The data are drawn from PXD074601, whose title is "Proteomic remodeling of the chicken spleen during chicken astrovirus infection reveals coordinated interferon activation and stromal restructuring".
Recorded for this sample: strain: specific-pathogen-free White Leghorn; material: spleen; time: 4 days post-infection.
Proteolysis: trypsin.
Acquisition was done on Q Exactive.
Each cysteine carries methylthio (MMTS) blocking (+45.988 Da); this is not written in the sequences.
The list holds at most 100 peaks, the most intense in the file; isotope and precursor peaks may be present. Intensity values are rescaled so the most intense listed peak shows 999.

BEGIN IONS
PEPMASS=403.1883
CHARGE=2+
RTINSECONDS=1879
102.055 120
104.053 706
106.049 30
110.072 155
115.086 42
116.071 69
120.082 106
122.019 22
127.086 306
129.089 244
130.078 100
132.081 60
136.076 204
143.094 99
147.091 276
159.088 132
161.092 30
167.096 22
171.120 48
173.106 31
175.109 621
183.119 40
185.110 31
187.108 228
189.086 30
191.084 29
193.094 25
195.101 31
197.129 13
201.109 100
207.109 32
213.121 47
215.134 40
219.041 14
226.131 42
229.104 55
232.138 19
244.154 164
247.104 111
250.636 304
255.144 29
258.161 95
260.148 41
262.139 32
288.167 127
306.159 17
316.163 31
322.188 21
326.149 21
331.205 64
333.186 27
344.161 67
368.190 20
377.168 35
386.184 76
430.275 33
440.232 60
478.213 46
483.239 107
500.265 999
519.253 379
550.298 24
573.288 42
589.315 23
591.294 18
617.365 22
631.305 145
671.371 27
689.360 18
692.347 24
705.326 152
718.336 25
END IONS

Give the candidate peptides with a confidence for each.
1. SSMPPMR - probable

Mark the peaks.
imm(M) at 104.053 | y4(2+) at 250.636 | y2 at 306.159 | y3-17 at 386.184 | y4-17 at 483.239 | y4 at 500.265 | y5 at 631.305 | y6 at 718.336

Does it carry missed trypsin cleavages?
The peptide contains none.

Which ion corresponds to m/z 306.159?
That peak, m/z 306.159, is y2: the last 2 residues (MR), charge 1+.